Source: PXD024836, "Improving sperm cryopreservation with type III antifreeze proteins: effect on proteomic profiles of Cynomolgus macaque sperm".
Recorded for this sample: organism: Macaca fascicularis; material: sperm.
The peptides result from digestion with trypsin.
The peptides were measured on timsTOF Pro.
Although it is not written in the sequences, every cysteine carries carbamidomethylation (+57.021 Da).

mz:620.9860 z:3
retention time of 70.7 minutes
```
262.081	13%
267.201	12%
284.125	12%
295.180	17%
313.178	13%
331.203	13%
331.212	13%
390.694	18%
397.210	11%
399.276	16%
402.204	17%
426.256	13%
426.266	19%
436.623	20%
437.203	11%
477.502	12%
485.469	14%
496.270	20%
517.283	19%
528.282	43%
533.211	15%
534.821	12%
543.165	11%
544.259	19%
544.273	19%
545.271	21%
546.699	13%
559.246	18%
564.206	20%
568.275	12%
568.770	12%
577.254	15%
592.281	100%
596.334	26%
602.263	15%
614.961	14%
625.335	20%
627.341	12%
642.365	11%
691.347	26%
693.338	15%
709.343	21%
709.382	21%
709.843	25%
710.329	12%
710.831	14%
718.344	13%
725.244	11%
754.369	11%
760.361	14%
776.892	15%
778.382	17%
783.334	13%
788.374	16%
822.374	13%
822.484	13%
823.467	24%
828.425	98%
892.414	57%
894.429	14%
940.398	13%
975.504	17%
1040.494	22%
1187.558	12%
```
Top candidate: VVNLPADLFNSVM(+15.99)NVGR
Estimated probability: 99%
PTMs: oxidation on M13 | Intensity explained: 40% | Backbone bonds with an ion: 7 of 16 | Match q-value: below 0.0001 | Order not fixed by the main ion series: V1-L4, P5-D7, L8-F9, M13-N14, V15-R17
Labelled peaks:
```
262.081	13% <unassigned>
267.201	12% <unassigned>
284.125	12% <unassigned>
295.180	17% <unassigned>
313.178	13% <unassigned>
331.203	13% <y3>
331.212	13% <unassigned>
390.694	18% <unassigned>
397.210	11% <unassigned>
399.276	16% <unassigned>
402.204	17% <unassigned>
426.256	13% <unassigned>
426.266	19% <b4>
436.623	20% <unassigned>
437.203	11% <unassigned>
477.502	12% <unassigned>
485.469	14% <unassigned>
496.270	20% <unassigned>
517.283	19% <unassigned>
528.282	43% <y5-CH4SO>
533.211	15% <unassigned>
534.821	12% <unassigned>
543.165	11% <unassigned>
544.259	19% <unassigned>
544.273	19% <internal-PADLF>
545.271	21% <unassigned>
546.699	13% <unassigned>
559.246	18% <unassigned>
564.206	20% <unassigned>
568.275	12% <y10-NH3²⁺>
568.770	12% <unassigned>
577.254	15% <unassigned>
592.281	100% <y5>
596.334	26% <unassigned>
602.263	15% <unassigned>
614.961	14% <unassigned>
625.335	20% <unassigned>
627.341	12% <unassigned>
642.365	11% <unassigned>
691.347	26% <y6>
693.338	15% <unassigned>
709.343	21% <y13-H2O²⁺>
709.382	21% <b7>
709.843	25% <y13-NH3²⁺>
710.329	12% <unassigned>
710.831	14% <unassigned>
718.344	13% <y13²⁺>
725.244	11% <unassigned>
754.369	11% <unassigned>
760.361	14% <y7-H2O>
776.892	15% <unassigned>
778.382	17% <y7>
783.334	13% <unassigned>
788.374	16% <unassigned>
822.374	13% <unassigned>
822.484	13% <unassigned>
823.467	24% <unassigned>
828.425	98% <y8-CH4SO>
892.414	57% <y8>
894.429	14% <unassigned>
940.398	13% <unassigned>
975.504	17% <unassigned>
1040.494	22% <unassigned>
1187.558	12% <unassigned>
```